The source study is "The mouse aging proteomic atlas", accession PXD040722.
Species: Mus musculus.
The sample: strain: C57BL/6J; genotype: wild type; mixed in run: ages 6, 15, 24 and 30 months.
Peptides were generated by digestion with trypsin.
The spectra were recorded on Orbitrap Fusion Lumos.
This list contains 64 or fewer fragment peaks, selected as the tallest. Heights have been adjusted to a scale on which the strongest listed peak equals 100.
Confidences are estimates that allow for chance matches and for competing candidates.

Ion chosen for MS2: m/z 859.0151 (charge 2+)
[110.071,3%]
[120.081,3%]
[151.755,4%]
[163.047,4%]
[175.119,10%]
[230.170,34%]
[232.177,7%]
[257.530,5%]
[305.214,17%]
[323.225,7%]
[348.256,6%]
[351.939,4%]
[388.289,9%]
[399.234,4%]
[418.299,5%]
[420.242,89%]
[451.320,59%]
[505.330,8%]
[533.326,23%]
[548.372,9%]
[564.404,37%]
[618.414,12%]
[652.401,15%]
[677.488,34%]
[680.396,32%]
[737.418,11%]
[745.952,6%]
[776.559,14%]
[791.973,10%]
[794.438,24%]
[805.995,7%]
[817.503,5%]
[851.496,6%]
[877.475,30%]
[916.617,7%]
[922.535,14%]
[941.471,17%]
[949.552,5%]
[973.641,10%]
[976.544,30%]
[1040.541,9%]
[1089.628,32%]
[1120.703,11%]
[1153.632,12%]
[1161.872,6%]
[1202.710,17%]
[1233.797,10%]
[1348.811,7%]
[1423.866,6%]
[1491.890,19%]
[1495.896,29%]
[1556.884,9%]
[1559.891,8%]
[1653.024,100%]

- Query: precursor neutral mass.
  By the relation M = (m/z − 1.00728) × 2, M is 1716.016 Da.

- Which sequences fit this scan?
  (+304.21)-DIFGGM(+15.99)VLLK(+304.21)
Conf.: firm

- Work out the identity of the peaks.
  120.08 -> imm. F, 305.21 -> intact tag, 420.24 -> b1, 451.32 -> y1, 505.33 -> a2, 533.33 -> b2, 564.40 -> y2, 652.40 -> a3, 677.49 -> y3, 680.40 -> b3, 737.42 -> b4, 776.56 -> y4, 794.44 -> b5, 877.48 -> b6-CH4SO, 916.62 -> y6-CH4SO, 941.47 -> b6, 973.64 -> y7-CH4SO, 976.54 -> b7-CH4SO, 1040.54 -> b7, 1089.63 -> b8-CH4SO, 1120.70 -> y8-CH4SO, 1153.63 -> b8, 1202.71 -> b9-CH4SO, 1233.80 -> y9-CH4SO